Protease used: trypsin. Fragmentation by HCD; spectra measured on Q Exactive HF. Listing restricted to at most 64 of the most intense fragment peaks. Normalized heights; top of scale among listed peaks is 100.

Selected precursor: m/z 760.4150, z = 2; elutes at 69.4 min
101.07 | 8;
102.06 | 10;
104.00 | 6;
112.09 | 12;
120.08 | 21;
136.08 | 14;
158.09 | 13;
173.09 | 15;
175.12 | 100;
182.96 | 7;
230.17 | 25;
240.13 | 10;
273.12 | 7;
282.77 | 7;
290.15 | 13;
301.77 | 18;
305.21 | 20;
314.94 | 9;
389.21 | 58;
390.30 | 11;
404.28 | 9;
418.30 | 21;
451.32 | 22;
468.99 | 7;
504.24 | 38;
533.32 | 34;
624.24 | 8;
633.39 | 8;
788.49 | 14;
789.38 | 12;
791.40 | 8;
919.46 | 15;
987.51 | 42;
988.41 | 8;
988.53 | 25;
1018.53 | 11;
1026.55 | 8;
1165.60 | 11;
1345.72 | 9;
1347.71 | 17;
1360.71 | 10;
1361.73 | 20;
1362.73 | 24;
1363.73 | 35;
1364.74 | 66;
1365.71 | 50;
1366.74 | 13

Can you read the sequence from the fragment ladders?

A neutral mass of 1518.815 Da follows from the precursor at m/z 760.4150 with charge 2+.

The y series is read from the C-terminus and starts from water plus a proton (19.018):
y1 175.12: +156.10 = R
y2 290.15: +115.03 = D
y3 389.21: +99.06 = V
y4 504.24: +115.03 = D
y ion 789.38: +285.14 = tentatively E + R, or V + W, order unknown
y ion 987.51: +198.13 = perhaps V + V
Mass difference, last y ion to MH+: 532.31 = tentatively D + L/I, or E + V, or M + P, or N + N, after taking off the terminal +304.21, order unknown

b series, read from the N-terminus, beginning at a proton (1.007):
b1 418.30: +417.29 = L/I with the terminal +304.21
b2 533.32: +115.02 = D
b ion 788.49: +255.17 = tentatively R + V, order unknown
b ion 1345.72: +557.23 = unidentified residues
Mass difference, last b ion to MH+ minus H2O: 156.09 = R

Given the precursor mass, the b ion at 788.49 and the y ion at 789.38 break bonds that are 57.04 apart: G
Given the precursor mass, the b ion at 788.49 and the y ion at 504.24 break bonds that are 228.10 apart: tentatively D + L/I, or E + V, or M + P, or N + N, order unknown

So far the sequence reads (tmtpro)-LD[198.13]G[228.10]DVDR, with masses in place of the unread parts. Read L as L or I.

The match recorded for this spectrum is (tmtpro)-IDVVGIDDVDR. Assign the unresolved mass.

198.13 = VV (calculated 198.137)
228.10 = ID (calculated 228.111)
The peptide's calculated mass is 1518.821 Da.

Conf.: almost certain
Explained peaks:
- y1, 175.12
- y3, 389.21
- y9, 987.51
- y4, 504.24
- b2, 533.32
- b1, 418.30
- intact tag, 305.21
- b5, 788.49
- y2, 290.15
- y1-NH3, 158.09
- immonium R-NH3, 112.09
- y7, 789.38
- a1, 390.30
- b10, 1345.72
- y2-NH3, 273.12